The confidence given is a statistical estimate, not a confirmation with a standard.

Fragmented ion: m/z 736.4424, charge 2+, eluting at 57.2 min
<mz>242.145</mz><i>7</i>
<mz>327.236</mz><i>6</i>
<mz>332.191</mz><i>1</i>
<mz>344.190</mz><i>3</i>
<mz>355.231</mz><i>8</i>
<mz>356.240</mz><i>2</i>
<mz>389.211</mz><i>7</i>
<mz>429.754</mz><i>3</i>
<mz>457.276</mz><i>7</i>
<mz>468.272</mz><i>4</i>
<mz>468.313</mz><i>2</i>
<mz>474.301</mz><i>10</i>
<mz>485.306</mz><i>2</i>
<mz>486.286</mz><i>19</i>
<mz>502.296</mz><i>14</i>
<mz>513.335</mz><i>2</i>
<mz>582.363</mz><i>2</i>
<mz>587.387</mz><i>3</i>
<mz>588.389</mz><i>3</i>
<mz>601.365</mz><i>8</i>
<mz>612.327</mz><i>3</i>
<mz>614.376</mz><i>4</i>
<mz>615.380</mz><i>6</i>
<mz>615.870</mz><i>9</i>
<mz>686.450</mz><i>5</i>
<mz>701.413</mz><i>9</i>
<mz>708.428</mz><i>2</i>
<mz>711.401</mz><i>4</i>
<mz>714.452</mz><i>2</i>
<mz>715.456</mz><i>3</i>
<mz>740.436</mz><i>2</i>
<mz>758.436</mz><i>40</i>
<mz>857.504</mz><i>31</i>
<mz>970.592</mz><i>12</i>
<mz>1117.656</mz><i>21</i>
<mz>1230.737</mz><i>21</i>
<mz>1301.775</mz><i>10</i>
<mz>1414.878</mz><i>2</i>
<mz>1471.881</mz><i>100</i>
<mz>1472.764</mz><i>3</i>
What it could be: {"GLALFIVGSKPLEK": "confident"}
Elemental formula: C70H118N16O18; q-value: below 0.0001; Observed mass: 1470.870 Da
Marked peaks:
precursor+ 1471.881
y7+ 758.436
y8+ 857.504
y10+ 1117.656
y11+ 1230.737
y4+ 486.286
b5+ 502.296
y9+ 970.592
y12+ 1301.775
a5+ 474.301
y11++ 615.870
y6+ 701.413
b4+ 355.231
b3+ 242.145
b6+ 615.380
a4+ 327.236
a7+ 686.450
y4-H2O+ 468.272
y5+ 614.376
a6+ 587.387
b7+ 714.452
y13+ 1414.878
y7-H2O+ 740.436

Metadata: Peptides were generated by digestion with trypsin.